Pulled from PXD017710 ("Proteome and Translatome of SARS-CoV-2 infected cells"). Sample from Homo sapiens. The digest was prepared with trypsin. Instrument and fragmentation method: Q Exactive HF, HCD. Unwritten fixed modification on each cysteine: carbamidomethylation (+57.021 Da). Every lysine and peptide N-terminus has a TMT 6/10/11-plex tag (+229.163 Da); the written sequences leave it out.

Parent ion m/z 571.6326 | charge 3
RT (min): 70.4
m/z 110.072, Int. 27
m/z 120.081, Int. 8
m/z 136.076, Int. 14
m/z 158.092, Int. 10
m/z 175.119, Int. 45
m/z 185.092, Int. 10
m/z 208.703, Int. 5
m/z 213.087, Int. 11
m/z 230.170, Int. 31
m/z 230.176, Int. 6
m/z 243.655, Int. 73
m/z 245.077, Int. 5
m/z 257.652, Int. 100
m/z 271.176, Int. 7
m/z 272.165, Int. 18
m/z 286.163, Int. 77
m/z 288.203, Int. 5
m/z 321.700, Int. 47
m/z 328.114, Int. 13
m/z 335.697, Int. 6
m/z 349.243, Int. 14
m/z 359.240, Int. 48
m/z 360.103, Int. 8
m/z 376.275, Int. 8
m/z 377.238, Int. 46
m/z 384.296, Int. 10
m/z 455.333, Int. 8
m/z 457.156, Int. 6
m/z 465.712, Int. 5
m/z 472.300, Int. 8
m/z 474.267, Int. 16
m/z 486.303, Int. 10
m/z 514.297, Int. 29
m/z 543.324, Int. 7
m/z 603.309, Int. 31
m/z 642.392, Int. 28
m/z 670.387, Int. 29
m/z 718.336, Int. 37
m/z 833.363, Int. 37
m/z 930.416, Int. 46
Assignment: FHGVLPDDEDALR (prob. 99%)
Molecular formula: C73[13C]4H118N19[15N]O24
Precursor error: +1.6 ppm
Protein: Dystonin (DST, Q03001)
Position in protein: 6947-6959
Organism: Homo sapiens
Observed mass: 1711.876 Da
Peak annotations:
ion	m/z
imm. H	110.072
imm. F	120.081
y(1)-NH3	158.092
y(1)	175.119
internal PD-CO	185.092
internal PD	213.087
intact tag	230.170
internal DE	245.077
b(2)++	257.652
y(2)-NH3	271.176
b(3)++	286.163
y(2)	288.203
internal PDD	328.114
b(4)++	335.697
a(1)	349.243
y(3)	359.240
internal DDE	360.103
b(1)	377.238
internal PDDE	457.156
y(8)++	465.712
y(4)	474.267
a(2)	486.303
b(2)	514.297
a(3)	543.324
y(5)	603.309
a(4)	642.392
b(4)	670.387
y(6)	718.336
y(7)	833.363
y(8)	930.416